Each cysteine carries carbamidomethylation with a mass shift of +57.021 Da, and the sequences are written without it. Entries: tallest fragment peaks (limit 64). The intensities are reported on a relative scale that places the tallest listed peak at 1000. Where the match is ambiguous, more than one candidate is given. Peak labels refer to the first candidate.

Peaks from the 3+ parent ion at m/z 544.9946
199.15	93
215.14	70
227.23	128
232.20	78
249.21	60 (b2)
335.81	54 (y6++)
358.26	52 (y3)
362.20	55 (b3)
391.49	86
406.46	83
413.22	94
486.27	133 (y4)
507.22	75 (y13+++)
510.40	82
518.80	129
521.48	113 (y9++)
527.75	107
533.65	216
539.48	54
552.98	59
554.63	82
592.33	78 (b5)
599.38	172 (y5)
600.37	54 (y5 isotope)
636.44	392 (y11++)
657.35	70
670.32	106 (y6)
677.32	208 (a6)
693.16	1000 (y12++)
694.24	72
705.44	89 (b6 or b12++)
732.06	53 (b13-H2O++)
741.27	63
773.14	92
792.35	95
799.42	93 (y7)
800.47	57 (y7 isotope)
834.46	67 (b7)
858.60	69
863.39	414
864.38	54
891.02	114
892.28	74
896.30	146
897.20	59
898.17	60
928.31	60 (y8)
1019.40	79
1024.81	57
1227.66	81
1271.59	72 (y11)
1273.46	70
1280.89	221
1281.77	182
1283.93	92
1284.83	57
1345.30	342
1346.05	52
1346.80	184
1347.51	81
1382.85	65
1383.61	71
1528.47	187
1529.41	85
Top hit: NK(+6)LTELEEALQK(+6)AK(+6) 99%
Mods: a heavy SILAC label on K2, a heavy SILAC label on K12 and a heavy SILAC label on K14 | Precursor mass error: +1.7 ppm | Matched intensity: 40% | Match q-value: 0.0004 | Protein: Keratin, type II cytoskeletal 5 (Krt5, Q922U2) | Location: 424-437 | Taxon: Mus musculus | Order taken from the database: T4-E5, K12-K14

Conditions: The sample is from Mus musculus. Male mice were fed a heavy-lysine SILAC diet for 3-week pulses at different ages (weaning to 7 weeks, with or without a 3-week light chase; 12–15 weeks; 42–45 weeks). The study measured new protein incorporation into cartilage, bone, skin and plasma to follow proteome turnover during skeletal growth and ageing. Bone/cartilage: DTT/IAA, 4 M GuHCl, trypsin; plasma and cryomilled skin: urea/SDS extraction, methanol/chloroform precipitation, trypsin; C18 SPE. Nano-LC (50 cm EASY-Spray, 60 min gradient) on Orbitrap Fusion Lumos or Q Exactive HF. Conditions of this sample: treatment: pulsed SILAC heavy lysine diet. The peptides come from proteins digested with trypsin. Method used for fragmentation: CID. Fragment m/z values are accurate only to about 0.5.